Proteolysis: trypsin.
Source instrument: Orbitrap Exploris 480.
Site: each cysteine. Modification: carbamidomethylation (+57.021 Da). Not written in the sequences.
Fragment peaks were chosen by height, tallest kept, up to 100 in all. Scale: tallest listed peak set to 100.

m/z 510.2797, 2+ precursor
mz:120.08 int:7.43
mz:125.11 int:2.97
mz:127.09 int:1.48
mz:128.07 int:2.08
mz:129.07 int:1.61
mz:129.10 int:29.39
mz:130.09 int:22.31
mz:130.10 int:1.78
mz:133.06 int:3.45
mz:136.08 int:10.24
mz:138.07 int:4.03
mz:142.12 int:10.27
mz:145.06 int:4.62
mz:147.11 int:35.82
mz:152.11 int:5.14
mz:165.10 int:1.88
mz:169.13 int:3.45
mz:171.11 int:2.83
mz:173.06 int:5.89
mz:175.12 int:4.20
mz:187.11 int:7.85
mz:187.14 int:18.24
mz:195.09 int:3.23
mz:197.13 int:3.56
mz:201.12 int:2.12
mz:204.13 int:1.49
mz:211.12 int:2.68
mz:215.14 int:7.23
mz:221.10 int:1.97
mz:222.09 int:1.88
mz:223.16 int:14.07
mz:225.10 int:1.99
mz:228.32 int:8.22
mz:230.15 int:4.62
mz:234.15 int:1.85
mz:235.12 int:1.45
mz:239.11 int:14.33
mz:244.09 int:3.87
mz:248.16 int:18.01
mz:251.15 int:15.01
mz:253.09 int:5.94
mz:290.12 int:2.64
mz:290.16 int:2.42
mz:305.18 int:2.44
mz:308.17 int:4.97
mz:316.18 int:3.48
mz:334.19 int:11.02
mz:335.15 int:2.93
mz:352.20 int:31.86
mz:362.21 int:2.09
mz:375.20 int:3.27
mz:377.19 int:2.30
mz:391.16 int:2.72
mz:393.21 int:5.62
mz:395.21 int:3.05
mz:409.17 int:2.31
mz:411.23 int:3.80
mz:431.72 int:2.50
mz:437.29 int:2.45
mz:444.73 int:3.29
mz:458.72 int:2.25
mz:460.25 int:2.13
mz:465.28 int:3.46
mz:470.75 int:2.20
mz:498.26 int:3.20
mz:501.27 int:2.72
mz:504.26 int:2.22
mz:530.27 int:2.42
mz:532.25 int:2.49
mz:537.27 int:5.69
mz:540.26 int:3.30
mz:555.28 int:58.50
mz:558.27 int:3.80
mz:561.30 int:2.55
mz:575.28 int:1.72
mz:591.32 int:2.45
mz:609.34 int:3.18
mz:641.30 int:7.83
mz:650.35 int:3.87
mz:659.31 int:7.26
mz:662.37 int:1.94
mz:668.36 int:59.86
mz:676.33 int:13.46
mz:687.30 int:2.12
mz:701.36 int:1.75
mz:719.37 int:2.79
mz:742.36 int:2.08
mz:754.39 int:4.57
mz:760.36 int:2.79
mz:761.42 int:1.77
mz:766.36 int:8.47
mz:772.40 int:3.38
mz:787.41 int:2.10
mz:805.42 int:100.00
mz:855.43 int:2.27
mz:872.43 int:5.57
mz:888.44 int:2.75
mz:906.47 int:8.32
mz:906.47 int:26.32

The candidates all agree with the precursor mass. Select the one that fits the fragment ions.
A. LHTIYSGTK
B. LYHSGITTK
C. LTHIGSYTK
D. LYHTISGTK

C, which is LTHIGSYTK.

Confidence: 99%
What each peak is:
- 129.10: y1-H2O
- 130.09: y1-NH3
- 136.08: Imm-Y
- 145.06: int GS
- 147.11: y1
- 171.11: int IG
- 187.14: a2
- 197.13: b2-H2O
- 211.12: int TH-CO
- 215.14: b2
- 221.10: int TH-H2O
- 223.16: int HI-CO
- 230.15: y2-H2O
- 239.11: int TH
- 248.16: y2
- 251.15: int HI
- 308.17: int HIG
- 334.19: b3-H2O
- 352.20: b3
- 393.21: y3-H2O
- 395.21: int HIGS
- 411.23: y3
- 437.29: a4
- 444.73: y8-H2O++
- 465.28: b4
- 498.26: y4
- 501.27: precursor-H2O++
- 537.27: y5-H2O
- 555.28: y5
- 591.32: b6-H2O
- 609.34: b6
- 650.35: y6-H2O
- 668.36: y6
- 754.39: b7-H2O
- 772.40: b7
- 787.41: y7-H2O
- 805.42: y7
- 855.43: b8-H2O
- 906.47: y8